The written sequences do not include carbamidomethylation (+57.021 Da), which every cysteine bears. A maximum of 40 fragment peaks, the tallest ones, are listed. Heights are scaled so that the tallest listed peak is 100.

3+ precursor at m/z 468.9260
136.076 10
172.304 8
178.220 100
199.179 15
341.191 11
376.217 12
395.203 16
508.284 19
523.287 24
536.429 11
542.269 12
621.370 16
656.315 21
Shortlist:
1. SHAVFNIIFTQK, probability 0.90
Calculated mass: 1403.7561 Da
Precursor mass error: +0.0 ppm
Explained intensity: 31%
Bond coverage: 5 of 11
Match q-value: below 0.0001
Source protein: Kinesin-like protein KIF1A (KIF1A, Q12756)
Location: 217-228
Protein's organism: Homo sapiens
Observed mass: 1403.756 Da
Interpreted peaks: 376.217 -> y3 | 395.203 -> b4 | 523.287 -> y4 | 542.269 -> b5 | 656.315 -> b6

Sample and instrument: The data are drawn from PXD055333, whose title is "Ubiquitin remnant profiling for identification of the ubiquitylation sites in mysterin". Origin (species): Homo sapiens. Sample details: strain: HEK293T; material: cells; genotype: mysterin ATPase mutant (K2426A/K2775A) overexpression; extract: K-ε-GG ubiquitin remnant peptide enrichment. The sample was digested using trypsin. The peptide ions were fragmented by HCD; the mass spectrometer was Orbitrap Fusion Lumos.